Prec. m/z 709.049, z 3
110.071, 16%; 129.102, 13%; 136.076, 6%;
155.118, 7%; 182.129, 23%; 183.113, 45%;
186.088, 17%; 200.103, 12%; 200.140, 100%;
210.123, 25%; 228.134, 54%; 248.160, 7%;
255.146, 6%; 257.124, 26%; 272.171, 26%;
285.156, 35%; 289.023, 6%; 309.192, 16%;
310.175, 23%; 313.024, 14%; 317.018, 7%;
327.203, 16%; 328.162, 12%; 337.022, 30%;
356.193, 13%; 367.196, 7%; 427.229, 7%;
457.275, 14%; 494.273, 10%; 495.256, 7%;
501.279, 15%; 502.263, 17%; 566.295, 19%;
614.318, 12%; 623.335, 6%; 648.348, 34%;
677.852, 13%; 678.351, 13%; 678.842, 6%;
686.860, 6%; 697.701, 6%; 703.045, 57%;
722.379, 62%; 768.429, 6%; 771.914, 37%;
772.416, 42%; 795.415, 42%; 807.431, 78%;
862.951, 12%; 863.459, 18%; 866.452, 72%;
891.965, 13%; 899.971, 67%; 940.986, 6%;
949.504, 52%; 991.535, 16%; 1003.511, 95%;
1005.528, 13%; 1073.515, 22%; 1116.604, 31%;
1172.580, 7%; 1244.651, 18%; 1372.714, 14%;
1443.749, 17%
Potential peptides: {"QVVGQAVAQQIHAFFTQPR": "confident"}
Chemical formula: C96H149N29O26
Explained intensity: 84%
Bond coverage: 15 of 18
Species: Homo sapiens
Precursor neutral mass: 2124.125 Da
Residues whose order the peaks leave open: Q1-V2, G4-Q5, P18-R19
Matched peaks: 200.14 a2, 1003.51 y8, 807.43 y14++, 866.45 y7, 899.97 y16++, 722.38 y12++, 703.05 p-H2O+++, 228.13 b2, 949.50 y17++, 772.42 y13++ 13C, 795.42 y6, 771.91 y13++, 285.16 VGQ internal, 648.35 y5, 1116.60 y9, 272.17 y2, 257.12 QQ internal, 210.12 b2-H2O, 310.18 b3-NH3, 566.30 b6-NH3, 1244.65 y10, 863.46 b16++, 1443.75 y12, 186.09 GQ internal, 502.26 y8++, 309.19 b3-H2O, 327.20 b3, 110.07 immonium H, 991.54 b10-H2O, 501.28 y4, 1372.71 y11, 678.35 y11-NH3++, 677.85 y11-H2O++, 356.19 VGQA internal, 328.16 AQQ internal, 614.32 y10-NH3++, 862.95 y15-NH3++, 200.10 QA internal, 494.27 b5-H2O, 427.23 VAQQ internal, 495.26 b5-NH3, 367.20 b4-NH3, 255.15 y2-NH3, 940.99 y17-NH3++, 686.86 y11++

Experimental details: Material from Homo sapiens was analysed. Ions fragmented via HCD.